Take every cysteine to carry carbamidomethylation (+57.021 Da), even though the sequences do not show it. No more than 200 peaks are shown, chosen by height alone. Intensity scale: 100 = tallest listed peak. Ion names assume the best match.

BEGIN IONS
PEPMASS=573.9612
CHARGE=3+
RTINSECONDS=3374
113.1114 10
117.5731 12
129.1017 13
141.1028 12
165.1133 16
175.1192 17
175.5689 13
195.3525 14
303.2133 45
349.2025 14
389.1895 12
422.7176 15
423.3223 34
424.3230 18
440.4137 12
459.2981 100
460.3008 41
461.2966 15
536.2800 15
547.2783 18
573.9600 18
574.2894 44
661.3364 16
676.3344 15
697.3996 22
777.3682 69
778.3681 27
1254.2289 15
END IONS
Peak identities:
  175.1192 y1
  303.2133 y2
  547.2783 y4
  676.3344 y5
  777.3682 y6
  389.1895 y6++
  661.3364 y11++
  697.3996 b6
  349.2025 b6++
  422.7176 b7++
  573.9600 precursor+++
  778.3681 y6 isotope
Sequences that fit:
  K[GG]GVAINM[Oxidation]VTEEDKR [99%]
Mods: a diglycine remnant of ubiquitin on K1 and oxidation on M7 | Chemical formula: C70H122N22O26S | Monoisotopic mass: 1718.8621 Da | Explained intensity: 43% | Taxon: Homo sapiens | Neutral mass: 1718.862 Da

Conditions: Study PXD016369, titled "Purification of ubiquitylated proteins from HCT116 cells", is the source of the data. Material from Homo sapiens was analysed. Sample conditions: strain: HCT116; material: cells; health: colon carcinoma; treatment: untreated; dose: 0 M; time: 0 min; extract: di-Gly peptide enrichment of TUBE-captured ubiquitylated proteins. Cleavage enzyme: trypsin. Instrument for these spectra: Q Exactive.